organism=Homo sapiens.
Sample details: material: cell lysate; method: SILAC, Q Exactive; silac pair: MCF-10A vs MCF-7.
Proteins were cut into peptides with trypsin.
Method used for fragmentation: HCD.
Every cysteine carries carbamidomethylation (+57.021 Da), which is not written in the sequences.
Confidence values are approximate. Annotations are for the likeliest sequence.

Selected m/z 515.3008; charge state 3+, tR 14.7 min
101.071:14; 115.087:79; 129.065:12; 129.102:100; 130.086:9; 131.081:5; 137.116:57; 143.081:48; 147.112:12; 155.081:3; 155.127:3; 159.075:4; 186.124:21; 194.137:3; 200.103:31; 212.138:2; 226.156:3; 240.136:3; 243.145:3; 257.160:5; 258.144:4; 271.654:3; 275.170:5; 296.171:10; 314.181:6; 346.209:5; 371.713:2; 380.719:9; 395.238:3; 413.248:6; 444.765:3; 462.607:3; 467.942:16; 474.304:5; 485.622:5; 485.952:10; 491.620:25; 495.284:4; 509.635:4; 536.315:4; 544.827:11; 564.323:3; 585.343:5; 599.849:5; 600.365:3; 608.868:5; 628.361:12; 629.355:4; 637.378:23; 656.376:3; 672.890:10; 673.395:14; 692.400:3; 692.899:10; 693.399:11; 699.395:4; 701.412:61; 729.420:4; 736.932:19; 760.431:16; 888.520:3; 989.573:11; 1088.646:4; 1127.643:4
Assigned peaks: imm Q (101.071), a2 (115.087), internal-AG (129.065), y1-18 (129.102), y1-17 (130.086), internal-SA-28 (131.081), b2 (143.081), y1 (147.112), internal-SA (159.075), internal-GK (186.124), b3 (200.103), y2-18 (257.160), y2-17 (258.144), y2 (275.170), internal-GAGK (314.181), y3 (346.209), y7-18^2 (371.713), y7^2 (380.719), y8^2 (444.765), y14^3 (467.942), y4 (474.304), y15^3 (491.620), y9^2 (495.284), p-17^3 (509.635), y10-17^2 (536.315), y10^2 (544.827), y5-17 (585.343), b13^2 (599.849), y11-17^2 (600.365), y11^2 (608.868), y12^2 (637.378), b8 (656.376), y13^2 (672.890), y6 (673.395), y14-18^2 (692.400), y14-17^2 (692.899), y14-17^2 iso1 (693.399), b15^2 (699.395), y14^2 (701.412), y15^2 (736.932), y7 (760.431), y8 (888.520), y9 (989.573), y10 (1088.646)
Rank 1: AAGAGKVTKSAQKAQK, 99%
Mods: none | Error: -2.3 ppm | Intensity explained: 82% | Bonds covered: 14 of 15 | Measured neutral mass: 1542.881 Da